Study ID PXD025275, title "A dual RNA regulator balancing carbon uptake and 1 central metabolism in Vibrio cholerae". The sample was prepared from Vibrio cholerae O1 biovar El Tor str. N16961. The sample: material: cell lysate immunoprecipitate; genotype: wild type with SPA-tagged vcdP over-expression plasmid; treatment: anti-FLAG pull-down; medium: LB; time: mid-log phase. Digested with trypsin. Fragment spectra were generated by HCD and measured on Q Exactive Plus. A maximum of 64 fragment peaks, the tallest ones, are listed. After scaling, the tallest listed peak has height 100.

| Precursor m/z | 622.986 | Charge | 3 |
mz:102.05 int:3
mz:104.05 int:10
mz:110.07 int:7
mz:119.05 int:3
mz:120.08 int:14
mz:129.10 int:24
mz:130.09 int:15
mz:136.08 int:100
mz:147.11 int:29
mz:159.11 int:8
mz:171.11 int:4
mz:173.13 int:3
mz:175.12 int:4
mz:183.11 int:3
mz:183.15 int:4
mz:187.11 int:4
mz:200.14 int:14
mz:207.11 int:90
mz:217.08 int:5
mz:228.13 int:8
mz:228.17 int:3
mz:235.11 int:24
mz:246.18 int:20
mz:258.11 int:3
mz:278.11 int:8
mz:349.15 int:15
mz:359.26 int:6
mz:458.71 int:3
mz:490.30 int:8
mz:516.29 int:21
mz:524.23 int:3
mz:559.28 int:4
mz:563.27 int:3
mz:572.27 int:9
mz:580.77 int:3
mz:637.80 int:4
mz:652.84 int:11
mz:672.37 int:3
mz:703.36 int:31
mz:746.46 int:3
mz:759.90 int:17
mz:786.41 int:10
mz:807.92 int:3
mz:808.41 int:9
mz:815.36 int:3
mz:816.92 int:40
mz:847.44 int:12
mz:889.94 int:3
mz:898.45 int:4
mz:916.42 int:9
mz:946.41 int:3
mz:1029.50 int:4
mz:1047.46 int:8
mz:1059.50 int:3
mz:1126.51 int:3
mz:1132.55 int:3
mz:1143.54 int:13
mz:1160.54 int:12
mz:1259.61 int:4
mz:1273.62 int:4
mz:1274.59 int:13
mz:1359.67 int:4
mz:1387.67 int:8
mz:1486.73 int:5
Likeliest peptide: AYNLTSVRDPMEMLVK
Match probability: 99%
Runners-up: n/a
Share of listed intensity explained: 71%; Bonds covered: 11 of 15; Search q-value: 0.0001; Organism: Vibrio cholerae
Identified fragments: 136.08 [Y immonium], 207.11 [a2], 816.92 [y14++], 703.36 [y12++], 147.11 [y1], 129.10 [y1-H2O], 235.11 [b2], 246.18 [y2], 759.90 [y13++], 349.15 [b3], 130.09 [y1-NH3], 200.14 [internal-NL-CO], 847.44 [y7], 652.84 [y11++], 104.05 [M immonium], 808.41 [y14-NH3++], 278.11 [internal-YN], 490.30 [y4], 159.11 [internal-SV-CO], 228.13 [internal-NL], 359.26 [y3], 559.28 [b10++], 898.45 [y15++], 187.11 [internal-SV], 102.05 [E immonium], 228.17 [y2-H2O], 889.94 [y15-NH3++], 807.92 [y14-H2O++]